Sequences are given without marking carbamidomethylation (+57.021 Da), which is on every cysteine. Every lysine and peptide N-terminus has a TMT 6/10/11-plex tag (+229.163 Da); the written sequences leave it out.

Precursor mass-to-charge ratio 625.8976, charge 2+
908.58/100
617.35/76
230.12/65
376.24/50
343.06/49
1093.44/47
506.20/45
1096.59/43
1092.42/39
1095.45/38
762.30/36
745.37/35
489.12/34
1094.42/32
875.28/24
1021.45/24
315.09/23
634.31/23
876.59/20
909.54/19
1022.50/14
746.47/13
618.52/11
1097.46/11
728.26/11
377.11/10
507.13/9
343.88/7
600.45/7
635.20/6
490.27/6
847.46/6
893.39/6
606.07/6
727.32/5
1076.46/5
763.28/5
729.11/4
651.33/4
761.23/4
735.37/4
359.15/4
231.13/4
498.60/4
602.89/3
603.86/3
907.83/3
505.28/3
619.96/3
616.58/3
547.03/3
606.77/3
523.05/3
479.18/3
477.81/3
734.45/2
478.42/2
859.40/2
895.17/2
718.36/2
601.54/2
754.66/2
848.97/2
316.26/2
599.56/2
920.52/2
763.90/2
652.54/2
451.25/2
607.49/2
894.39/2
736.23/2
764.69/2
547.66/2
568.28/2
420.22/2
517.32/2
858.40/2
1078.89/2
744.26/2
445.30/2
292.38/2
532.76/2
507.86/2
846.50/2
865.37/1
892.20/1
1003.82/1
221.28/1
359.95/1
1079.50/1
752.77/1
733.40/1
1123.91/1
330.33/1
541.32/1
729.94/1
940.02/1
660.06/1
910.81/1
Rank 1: LYGAQIK [tentative]
Peak annotations: 315.09 is a1, 343.06 is b1, 359.15 is y1-17, 376.24 is y1, 377.11 is y1 M+1, 489.12 is y2, 490.27 is y2 M+1, 506.20 is b2, 507.13 is b2 M+1, 634.31 is b4, 635.20 is b4 M+1, 727.32 is y5-18, 728.26 is y5-17, 729.11 is y5-17 M+1, 745.37 is y5, 746.47 is y5 M+1, 762.30 is b5, 763.28 is b5 M+1, 847.46 is a6, 875.28 is b6, 908.58 is y6, 909.54 is y6 M+1

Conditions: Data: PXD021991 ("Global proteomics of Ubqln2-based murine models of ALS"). Species in the dataset: Homo sapiens and Mus musculus. The sample: material: hippocampus; tmt channels: Ubqln2 knockout and wild type littermates mixed; method: TMT10-plex SPS-MS3, Orbitrap Fusion; fraction: 5. The peptides come from proteins digested with trypsin. Acquired with CID fragmentation. Fragment masses are of low resolution, good to about 0.5 m/z.